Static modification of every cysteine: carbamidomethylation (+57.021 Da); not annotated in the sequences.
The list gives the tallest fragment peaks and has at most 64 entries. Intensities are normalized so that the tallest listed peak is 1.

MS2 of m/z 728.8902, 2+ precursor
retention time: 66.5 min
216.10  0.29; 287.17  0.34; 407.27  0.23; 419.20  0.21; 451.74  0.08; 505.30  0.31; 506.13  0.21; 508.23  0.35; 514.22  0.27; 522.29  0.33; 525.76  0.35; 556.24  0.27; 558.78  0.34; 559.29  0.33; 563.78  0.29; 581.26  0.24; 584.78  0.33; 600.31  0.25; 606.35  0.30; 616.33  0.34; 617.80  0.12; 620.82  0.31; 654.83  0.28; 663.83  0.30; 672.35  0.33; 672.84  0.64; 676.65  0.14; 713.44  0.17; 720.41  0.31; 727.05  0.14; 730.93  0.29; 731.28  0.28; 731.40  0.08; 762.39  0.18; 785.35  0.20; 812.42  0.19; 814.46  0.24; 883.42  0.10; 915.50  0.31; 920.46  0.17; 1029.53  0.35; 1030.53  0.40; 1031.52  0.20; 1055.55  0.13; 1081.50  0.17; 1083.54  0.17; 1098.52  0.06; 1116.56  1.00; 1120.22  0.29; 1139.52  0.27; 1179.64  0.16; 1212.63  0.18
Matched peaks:
- y3, 407.27
- y4, 522.29
- y8, 1029.53
- y9, 1116.56
- y9^2, 558.78
- y11^2, 672.35
- b9^2, 525.76
- y11-17^2, 663.83
- y8 isotope, 1030.53
First choice: INLSDTYKDFIK, probability 0.90
Chemical formula: C67H105N15O21 | Calculated mass: 1455.7609 Da | Precursor error: +3.4 ppm | Share of listed intensity explained: 26% | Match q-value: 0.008 | Observed mass: 1455.766 Da

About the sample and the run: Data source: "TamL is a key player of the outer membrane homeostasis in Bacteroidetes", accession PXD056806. Biological source: Flavobacterium johnsoniae. The sample: medium: CYE medium. The digest was prepared with trypsin. Recorded on timsTOF Pro.